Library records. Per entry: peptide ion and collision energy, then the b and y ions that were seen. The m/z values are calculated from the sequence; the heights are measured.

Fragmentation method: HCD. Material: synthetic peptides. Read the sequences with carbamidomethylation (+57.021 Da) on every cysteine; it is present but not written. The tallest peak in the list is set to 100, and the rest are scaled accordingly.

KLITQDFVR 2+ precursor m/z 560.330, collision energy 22
991.557|82 (y8+)
945.540|10 (b8+)
878.473|100 (y7+)
846.472|3 (b7+)
765.389|69 (y6+)
699.404|28 (b6+)
664.341|20 (y5+)
584.377|6 (b5+)
536.283|14 (y4+)
496.282|13 (y8++)
456.318|9 (b4+)
439.740|4 (y7++)
421.256|37 (y3+)
383.198|2 (y6++)
355.270|48 (b3+)
274.187|4 (y2+)
242.186|48 (b2+)
175.119|25 (y1+)

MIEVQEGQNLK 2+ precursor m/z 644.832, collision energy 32
1157.616|8 (y10+)
1044.532|100 (y9+)
915.489|60 (y8+)
816.421|57 (y7+)
730.344|2 (b6+)
688.362|53 (y6+)
601.301|2 (b5+)
559.320|49 (y5+)
502.298|4 (y4+)
473.243|10 (b4+)
458.248|3 (y8++)
408.714|4 (y7++)
374.240|15 (y3+)
374.174|78 (b3+)
260.197|7 (y2+)
245.132|82 (b2+)
147.113|10 (y1+)

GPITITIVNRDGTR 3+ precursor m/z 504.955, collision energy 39
718.359|3 (y6+)
679.891|25 (y12++)
623.349|62 (y11++)
572.825|22 (y10++)
516.283|22 (y9++)
465.759|7 (y8++)
409.217|3 (y7++)
369.213|2 (b4+)
359.683|3 (y6++)
333.188|37 (y3+)
276.167|1 (y2+)
268.166|5 (b3+)
175.119|60 (y1+)
155.081|100 (b2+)

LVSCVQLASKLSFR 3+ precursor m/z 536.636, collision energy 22
1049.610|1 (y9+)
921.552|1 (y8+)
808.468|1 (y7+)
800.433|1 (b7+)
747.909|7 (y13++)
737.430|1 (y6+)
698.374|100 (y12++)
687.349|1 (b6+)
654.858|5 (y11++)
650.398|1 (y5+)
574.843|3 (y10++)
543.802|1 (b10++)
525.309|2 (y9++)
522.303|1 (y4+)
461.279|1 (y8++)
460.222|1 (b4+)
409.219|1 (y3+)
404.737|1 (y7++)
369.219|1 (y6++)
325.703|1 (y5++)
322.187|1 (y2+)
300.192|1 (b3+)
213.160|20 (b2+)
175.119|1 (y1+)

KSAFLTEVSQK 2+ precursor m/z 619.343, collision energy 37
1109.584|47 (y10+)
1091.573|11 (b10+)
1022.552|34 (y9+)
963.515|8 (b9+)
951.515|25 (y8+)
876.483|14 (b8+)
804.446|42 (y7+)
777.414|28 (b7+)
691.362|61 (y6+)
648.372|9 (b6+)
590.314|30 (y5+)
547.324|18 (b5+)
461.272|51 (y4+)
434.240|11 (b4+)
389.211|7 (b7++)
362.203|100 (y3+)
287.171|15 (b3+)
275.171|20 (y2+)
216.134|19 (b2+)
147.113|47 (y1+)

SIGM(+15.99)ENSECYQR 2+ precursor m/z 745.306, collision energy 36
1289.489|16 (y10+)
1085.432|100 (y8+)
956.389|94 (y7+)
842.346|85 (y6+)
755.314|41 (y5+)
626.271|80 (y4+)
466.241|41 (y3+)
405.180|6 (b4+)
303.178|31 (y2+)
258.145|48 (b3+)
201.123|32 (b2+)
175.119|46 (y1+)

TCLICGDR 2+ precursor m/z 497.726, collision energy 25
893.397|5 (y7+)
820.333|1 (b7+)
733.366|100 (y6+)
648.284|1 (b5+)
620.282|65 (y5+)
507.198|53 (y4+)
488.254|6 (b4+)
447.202|17 (y7++)
375.170|30 (b3+)
367.187|2 (y6++)
347.167|11 (y3+)
310.645|1 (y5++)
290.146|1 (y2+)
262.086|60 (b2+)
254.103|1 (y4++)
175.119|5 (y1+)

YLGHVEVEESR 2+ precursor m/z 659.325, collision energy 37
1154.580|3 (y10+)
1056.500|1 (b9+)
1041.496|41 (y9+)
984.474|9 (y8+)
927.457|1 (b8+)
847.416|100 (y7+)
798.414|2 (b7+)
748.347|90 (y6+)
699.346|3 (b6+)
619.305|35 (y5+)
577.794|5 (y10++)
572.269|1 (b10++)
570.303|6 (b5+)
521.252|16 (y9++)
520.236|15 (y4+)
492.741|25 (y8++)
471.235|16 (b4+)
391.194|19 (y3+)
374.677|1 (y6++)
334.176|2 (b3+)
277.155|8 (b2+)
262.151|49 (y2+)
175.119|15 (y1+)

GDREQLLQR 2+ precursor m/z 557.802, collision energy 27
940.485|18 (b8+)
812.426|14 (b7+)
786.447|10 (y6+)
699.342|7 (b6+)
657.404|8 (y5+)
586.258|3 (b5+)
529.346|7 (y4+)
529.291|1 (y8++)
471.778|100 (y7++)
470.746|2 (b8++)
458.199|5 (b4+)
416.262|8 (y3+)
406.717|2 (b7++)
350.175|1 (b6++)
329.157|6 (b3+)
303.178|6 (y2+)
175.119|24 (y1+)
173.056|2 (b2+)